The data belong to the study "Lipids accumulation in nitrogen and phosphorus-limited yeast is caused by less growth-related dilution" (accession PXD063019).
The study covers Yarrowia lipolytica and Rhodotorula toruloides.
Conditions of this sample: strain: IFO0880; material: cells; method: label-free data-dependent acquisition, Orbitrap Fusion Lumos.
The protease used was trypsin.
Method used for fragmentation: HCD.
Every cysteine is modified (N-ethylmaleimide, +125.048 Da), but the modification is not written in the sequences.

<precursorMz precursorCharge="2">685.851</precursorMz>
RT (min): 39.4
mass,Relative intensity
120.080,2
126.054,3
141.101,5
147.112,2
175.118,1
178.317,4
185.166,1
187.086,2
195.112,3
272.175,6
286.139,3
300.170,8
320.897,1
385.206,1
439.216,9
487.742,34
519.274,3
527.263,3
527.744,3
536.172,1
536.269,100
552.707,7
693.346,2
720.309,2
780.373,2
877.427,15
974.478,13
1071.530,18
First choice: LWPPPSSSPSTSK
Conf.: 0.99
PTMs: none
Elemental formula: C62H95N15O20
Explained intensity: 87%
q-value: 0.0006
Neutral mass: 1369.687 Da
Order not fixed by the main ion series: L1-W2, P9-S12
Annotation: 147.112 y1, 519.274 y5, 693.346 y7, 780.373 y8, 877.427 y9, 439.216 y9^2+, 974.478 y10, 487.742 y10^2+, 1071.530 y11, 536.269 y11^2+, 300.170 b2, 527.263 y11-H2O^2+, 272.175 a2, 195.112 int PP, 286.139 int PST